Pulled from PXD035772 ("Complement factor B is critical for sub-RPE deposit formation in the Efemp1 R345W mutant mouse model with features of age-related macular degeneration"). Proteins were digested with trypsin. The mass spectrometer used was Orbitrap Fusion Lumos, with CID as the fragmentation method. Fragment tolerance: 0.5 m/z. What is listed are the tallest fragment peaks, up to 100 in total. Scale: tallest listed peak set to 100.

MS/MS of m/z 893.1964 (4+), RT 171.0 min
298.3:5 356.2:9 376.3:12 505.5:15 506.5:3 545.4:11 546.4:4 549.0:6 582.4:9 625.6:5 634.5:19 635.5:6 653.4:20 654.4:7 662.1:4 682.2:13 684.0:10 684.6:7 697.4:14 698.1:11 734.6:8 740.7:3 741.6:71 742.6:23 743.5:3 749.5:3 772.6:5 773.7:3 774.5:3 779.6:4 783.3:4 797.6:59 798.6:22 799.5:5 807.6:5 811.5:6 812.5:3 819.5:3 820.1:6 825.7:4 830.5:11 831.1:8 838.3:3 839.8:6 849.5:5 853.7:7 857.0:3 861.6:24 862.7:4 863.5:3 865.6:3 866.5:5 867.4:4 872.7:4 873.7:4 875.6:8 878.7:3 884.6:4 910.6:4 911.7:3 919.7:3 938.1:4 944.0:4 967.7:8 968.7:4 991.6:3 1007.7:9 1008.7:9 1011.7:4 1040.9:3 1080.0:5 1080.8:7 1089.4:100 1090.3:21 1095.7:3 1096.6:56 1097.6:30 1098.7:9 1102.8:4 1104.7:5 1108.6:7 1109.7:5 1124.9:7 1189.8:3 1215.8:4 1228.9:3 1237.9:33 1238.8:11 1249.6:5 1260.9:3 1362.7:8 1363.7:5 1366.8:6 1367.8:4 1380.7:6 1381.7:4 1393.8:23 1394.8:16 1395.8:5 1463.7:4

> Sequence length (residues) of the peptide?
28 amino acid residues.

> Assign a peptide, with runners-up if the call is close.
[TMT6plex]-ESVPVPEEPEAPPASVEETPEETIYEEK[TMT6plex]
Certainty: 99%
Alternative assignments: nothing close

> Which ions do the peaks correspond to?
376.3 y1 | 505.5 y2 | 634.5 y3 | 797.6 y4 | 910.6 y5 | 1011.7 y6 | 684.0 y9++ | 734.6 y10++ | 1089.4 y17++ | 1237.9 y20++ | 545.4 b3 | 741.6 b5 | 967.7 b7 | 1096.6 b8 | 1393.8 b11 | 873.7 b15++ | 1215.8 b21++ | 546.4 b3 13C | 742.6 b5 13C | 798.6 y4 13C | 968.7 b7 13C | 1097.6 b8 13C | 1394.8 b11 13C

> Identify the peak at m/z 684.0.
The signal at m/z 684.0 is annotated y9++: the last 9 residues (PEETIYEEK), charge 2+.